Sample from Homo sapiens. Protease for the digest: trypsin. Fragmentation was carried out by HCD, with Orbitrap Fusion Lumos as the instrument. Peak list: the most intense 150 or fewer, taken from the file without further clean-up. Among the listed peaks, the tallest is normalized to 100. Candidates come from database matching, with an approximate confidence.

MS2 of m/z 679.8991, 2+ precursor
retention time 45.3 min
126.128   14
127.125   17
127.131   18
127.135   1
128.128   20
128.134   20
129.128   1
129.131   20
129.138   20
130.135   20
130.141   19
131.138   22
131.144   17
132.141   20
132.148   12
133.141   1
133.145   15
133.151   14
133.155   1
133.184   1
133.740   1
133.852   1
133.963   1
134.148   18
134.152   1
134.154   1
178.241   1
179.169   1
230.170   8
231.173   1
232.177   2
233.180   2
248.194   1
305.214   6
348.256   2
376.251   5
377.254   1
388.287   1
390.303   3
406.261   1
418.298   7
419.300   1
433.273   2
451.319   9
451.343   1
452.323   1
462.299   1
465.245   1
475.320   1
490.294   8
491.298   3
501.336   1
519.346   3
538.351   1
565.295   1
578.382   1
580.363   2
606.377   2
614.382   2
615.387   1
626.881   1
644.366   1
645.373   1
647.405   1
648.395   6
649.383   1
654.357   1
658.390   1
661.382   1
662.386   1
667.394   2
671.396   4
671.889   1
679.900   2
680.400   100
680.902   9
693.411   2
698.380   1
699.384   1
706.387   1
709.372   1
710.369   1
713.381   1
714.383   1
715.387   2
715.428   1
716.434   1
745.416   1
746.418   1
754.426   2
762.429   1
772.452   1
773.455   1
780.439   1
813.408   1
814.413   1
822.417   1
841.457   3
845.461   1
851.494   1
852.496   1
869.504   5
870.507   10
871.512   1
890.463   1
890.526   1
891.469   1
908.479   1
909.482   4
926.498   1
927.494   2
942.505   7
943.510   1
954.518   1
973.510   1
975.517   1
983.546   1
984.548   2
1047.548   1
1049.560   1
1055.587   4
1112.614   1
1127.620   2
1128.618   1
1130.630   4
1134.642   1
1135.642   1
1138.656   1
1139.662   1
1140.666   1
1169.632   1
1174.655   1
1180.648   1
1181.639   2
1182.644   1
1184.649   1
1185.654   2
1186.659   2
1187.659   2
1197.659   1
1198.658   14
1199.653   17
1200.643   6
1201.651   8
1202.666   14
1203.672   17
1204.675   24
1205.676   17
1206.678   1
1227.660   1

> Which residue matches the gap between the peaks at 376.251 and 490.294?
gap=114.043; residue=asparagine (N); residue mass=114.043

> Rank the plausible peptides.
(tmtpro)-ANPGTYK(tmtpro)
Match probability: 99%

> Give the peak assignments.
mz,ion
131.138,reporter ion
130.135,reporter ion
128.134,reporter ion
129.131,reporter ion
132.141,reporter ion
128.128,reporter ion
129.138,reporter ion
130.141,reporter ion
127.131,reporter ion
134.148,reporter ion
131.144,reporter ion
127.125,reporter ion
133.145,reporter ion
126.128,reporter ion
133.151,reporter ion
132.148,reporter ion
451.319,y1
490.294,b2
305.214,cleaved tag
869.504,y5
376.251,b1
491.298,b2 M+1
679.900,precursor++
614.382,y2
348.256,a1
462.299,a2
615.387,y2 M+1
745.416,b5
746.418,b5 M+1
452.323,y1 M+1
377.254,b1 M+1
772.452,y4
983.546,y6
908.479,b6
715.428,y3
852.496,y5-H2O M+1
129.128,reporter ion
127.135,reporter ion
851.494,y5-H2O
133.141,reporter ion
133.155,reporter ion
890.463,b6-H2O
134.152,reporter ion
644.366,b4
134.154,reporter ion
Probable second peptide in the scan: (tmtpro)-LTSSSEK(tmtpro), 2+, precursor 680.40. Ions: b2 519.346, y2 580.363, b3 606.377, y3 667.394, b4 693.411, y4 754.426, b5 780.439, y5 841.457, b6 909.482, y6 942.505